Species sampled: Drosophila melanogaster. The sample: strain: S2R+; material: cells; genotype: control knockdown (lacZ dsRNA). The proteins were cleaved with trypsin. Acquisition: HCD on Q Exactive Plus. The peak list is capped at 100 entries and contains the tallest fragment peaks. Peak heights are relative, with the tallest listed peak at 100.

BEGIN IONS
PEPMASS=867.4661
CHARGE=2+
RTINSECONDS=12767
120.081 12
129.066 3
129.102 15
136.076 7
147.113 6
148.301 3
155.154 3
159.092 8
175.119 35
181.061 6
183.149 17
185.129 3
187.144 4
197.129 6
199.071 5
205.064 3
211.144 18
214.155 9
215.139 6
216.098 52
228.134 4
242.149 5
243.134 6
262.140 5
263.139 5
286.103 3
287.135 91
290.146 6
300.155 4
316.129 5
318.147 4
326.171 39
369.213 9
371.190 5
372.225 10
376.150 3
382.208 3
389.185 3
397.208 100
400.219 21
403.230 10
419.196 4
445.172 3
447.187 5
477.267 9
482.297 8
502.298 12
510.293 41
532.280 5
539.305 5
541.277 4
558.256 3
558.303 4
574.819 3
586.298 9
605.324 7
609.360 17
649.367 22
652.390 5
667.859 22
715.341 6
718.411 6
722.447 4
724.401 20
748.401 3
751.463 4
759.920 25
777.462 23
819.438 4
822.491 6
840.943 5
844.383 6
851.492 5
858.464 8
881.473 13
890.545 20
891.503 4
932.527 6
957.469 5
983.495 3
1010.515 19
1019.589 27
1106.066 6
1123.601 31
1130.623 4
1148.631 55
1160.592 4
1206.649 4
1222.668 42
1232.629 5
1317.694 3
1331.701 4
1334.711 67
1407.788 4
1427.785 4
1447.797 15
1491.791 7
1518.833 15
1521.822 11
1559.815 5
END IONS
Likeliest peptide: SQALWEEIKFVLDR (prob. 0.99)
Modified residues: none | Theoretical neutral mass: 1732.9148 Da | Error: +1.6 ppm | Share of listed intensity explained: 56% | Bonds covered: 12 of 13
Ions assigned: 175.119 is y1; 290.146 is y2; 403.230 is y3; 502.298 is y4; 649.367 is y5; 777.462 is y6; 890.545 is y7; 1019.589 is y8; 510.293 is y8++; 1148.631 is y9; 574.819 is y9++; 1334.711 is y10; 667.859 is y10++; 1447.797 is y11; 724.401 is y11++; 1518.833 is y12; 759.920 is y12++; 216.098 is b2; 287.135 is b3; 400.219 is b4; 586.298 is b5; 715.341 is b6; 844.383 is b7; 957.469 is b8; 1232.629 is b10; 1331.701 is b11; 1559.815 is b13; 1130.623 is y9-H2O; 1317.694 is y10-NH3; 199.071 is b2-NH3; 382.208 is b4-H2O; 372.225 is a4; 558.303 is a5; 858.464 is prec-H2O++; 185.129 is int. AL; 215.139 is int. EI-CO; 243.134 is int. EI; 316.129 is int. WE; 445.172 is int. WEE; 558.256 is int. LWEE; 120.081 is imm(F); 159.092 is imm(W)